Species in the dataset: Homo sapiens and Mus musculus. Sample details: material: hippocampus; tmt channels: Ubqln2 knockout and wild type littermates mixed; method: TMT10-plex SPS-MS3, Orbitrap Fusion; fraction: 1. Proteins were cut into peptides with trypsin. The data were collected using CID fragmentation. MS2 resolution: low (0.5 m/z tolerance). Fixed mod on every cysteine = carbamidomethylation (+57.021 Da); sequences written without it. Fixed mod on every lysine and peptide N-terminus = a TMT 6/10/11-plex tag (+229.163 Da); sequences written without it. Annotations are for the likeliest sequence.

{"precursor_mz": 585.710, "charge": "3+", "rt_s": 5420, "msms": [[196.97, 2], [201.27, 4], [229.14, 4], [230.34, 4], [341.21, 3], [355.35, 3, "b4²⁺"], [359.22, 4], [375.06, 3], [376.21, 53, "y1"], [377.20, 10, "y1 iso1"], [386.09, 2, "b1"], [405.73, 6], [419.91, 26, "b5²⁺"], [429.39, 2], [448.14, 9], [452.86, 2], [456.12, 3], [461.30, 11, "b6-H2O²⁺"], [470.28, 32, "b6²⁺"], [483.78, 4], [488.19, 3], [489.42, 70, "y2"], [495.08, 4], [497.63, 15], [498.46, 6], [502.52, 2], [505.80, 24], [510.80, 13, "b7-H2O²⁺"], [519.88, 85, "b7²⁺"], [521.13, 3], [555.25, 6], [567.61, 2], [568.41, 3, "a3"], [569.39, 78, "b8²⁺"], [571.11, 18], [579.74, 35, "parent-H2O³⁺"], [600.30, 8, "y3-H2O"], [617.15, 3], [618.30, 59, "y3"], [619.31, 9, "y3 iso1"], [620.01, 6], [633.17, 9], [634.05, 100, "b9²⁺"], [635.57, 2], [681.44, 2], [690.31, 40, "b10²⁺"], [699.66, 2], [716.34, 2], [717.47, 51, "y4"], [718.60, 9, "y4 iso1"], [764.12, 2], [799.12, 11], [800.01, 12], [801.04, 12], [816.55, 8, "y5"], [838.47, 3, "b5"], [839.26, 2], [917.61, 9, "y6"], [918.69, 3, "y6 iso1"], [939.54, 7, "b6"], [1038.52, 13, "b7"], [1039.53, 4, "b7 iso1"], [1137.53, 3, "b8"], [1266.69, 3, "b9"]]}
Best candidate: RPILETVVEIK
Confidence in the match: 99%
Not ruled out: -
Mods: only the fixed ones | Molecular formula: C75[13C]8H145N17[15N]2O21 | Calculated mass: 1754.1072 Da | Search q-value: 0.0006 | Neutral mass: 1754.108 Da | Residues the ladder does not order: P2-L4